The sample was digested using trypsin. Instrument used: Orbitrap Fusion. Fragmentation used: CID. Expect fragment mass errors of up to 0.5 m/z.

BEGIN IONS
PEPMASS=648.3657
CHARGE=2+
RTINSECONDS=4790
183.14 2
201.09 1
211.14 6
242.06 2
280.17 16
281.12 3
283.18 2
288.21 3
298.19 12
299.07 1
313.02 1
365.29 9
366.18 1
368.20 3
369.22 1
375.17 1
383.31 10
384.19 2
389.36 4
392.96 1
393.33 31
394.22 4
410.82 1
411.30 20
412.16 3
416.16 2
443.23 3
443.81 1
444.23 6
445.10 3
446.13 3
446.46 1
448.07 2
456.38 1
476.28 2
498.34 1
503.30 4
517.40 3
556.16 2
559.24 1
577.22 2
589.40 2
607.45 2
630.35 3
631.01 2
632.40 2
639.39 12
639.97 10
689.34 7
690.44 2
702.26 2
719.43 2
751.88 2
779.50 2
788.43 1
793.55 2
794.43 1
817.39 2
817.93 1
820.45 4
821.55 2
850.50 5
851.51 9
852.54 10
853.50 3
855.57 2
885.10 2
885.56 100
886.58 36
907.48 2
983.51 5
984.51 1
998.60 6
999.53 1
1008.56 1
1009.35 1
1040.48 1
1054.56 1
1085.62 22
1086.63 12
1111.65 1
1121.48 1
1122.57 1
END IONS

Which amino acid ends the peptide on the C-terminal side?
The residue is arginine (R).

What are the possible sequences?
PISIPVGEGTLGR 98%

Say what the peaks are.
[(211.14, "b2"), (280.17, "b3-H2O"), (298.19, "b3"), (383.31, "a4"), (393.33, "b4-H2O"), (411.30, "b4"), (412.16, "b4 13C"), (443.23, "y9^2"), (503.30, "y5"), (589.40, "b6-H2O"), (607.45, "b6"), (639.39, "parent-H2O^2"), (689.34, "y7"), (690.44, "y7 13C"), (850.50, "b9"), (885.56, "y9"), (886.58, "y9 13C"), (998.60, "y10"), (999.53, "y10 13C"), (1085.62, "y11"), (1086.63, "y11 13C")]